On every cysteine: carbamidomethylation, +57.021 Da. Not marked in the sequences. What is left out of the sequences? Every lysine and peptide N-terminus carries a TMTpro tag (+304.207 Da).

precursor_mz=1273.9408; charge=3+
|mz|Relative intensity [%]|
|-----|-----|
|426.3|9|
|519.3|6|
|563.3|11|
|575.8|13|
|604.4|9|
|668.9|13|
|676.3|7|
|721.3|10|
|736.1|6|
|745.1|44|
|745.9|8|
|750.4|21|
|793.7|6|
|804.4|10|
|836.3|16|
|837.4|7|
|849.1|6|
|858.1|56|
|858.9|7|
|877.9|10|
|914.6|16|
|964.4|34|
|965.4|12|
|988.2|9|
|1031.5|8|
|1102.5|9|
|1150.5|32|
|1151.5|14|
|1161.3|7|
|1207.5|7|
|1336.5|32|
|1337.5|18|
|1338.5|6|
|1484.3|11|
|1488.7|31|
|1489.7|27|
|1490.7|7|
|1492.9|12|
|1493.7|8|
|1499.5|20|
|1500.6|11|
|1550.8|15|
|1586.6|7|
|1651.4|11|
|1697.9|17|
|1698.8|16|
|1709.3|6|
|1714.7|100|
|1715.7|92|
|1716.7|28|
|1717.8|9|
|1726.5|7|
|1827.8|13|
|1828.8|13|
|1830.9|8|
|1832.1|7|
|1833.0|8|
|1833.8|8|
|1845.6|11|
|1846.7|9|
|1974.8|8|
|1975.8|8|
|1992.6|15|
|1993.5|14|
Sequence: VDSDDQWGEYSCVFLPEPMGTANIQLHGPPR (confidence 99%)
Modifications: only the fixed ones
Calculated monoisotopic mass: 3818.7993 Da
Mass error: +0.3 ppm
Intensity explained: 77%
Backbone bonds with an ion: 21 of 30
Taxon: Homo sapiens
Order not fixed by the main ion series: S3-D4, C12-V13, P16-E17, P18-T21, N23-I24, P29-R31
Peak assignments:
426.3 y4
519.3 b2
563.3 y5
575.8 b7 2+
668.9 b9 2+
676.3 y6
721.3 b4
745.1 y14 2+
750.4 b10 2+
793.7 b11 2+
804.4 y7
836.3 b5
837.4 b5 13C
858.1 y16 2+
914.6 y17 2+
964.4 b6
965.4 b6 13C
988.2 y18 2+
1031.5 y9
1102.5 y10
1150.5 b7
1151.5 b7 13C
1161.3 y21 2+
1207.5 b8
1336.5 b9
1337.5 b9 13C
1488.7 y14
1489.7 y14 13C
1492.9 y26 2+
1499.5 b10
1500.6 b10 13C
1586.6 b11
1651.4 y29 2+
1697.9 b27 2+
1709.3 y30 2+
1714.7 y16
1715.7 y16 13C
1726.5 b28 2+
1827.8 y17 or b13-H2O
1845.6 b13
1846.7 b13 13C

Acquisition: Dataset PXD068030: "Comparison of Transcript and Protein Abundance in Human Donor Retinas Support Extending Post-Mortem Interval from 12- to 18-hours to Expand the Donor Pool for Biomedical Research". Source species: Homo sapiens. Sample details: material: retina (macular punch inferior to fovea); mixed in multiplex: post-mortem interval 12 h and 18 h, 7 donors; fraction: high pH fraction 25% acetonitrile. The digestion used trypsin. Mass spectrometer Orbitrap Eclipse, fragmentation CID. Fragment tolerance: 0.5 m/z.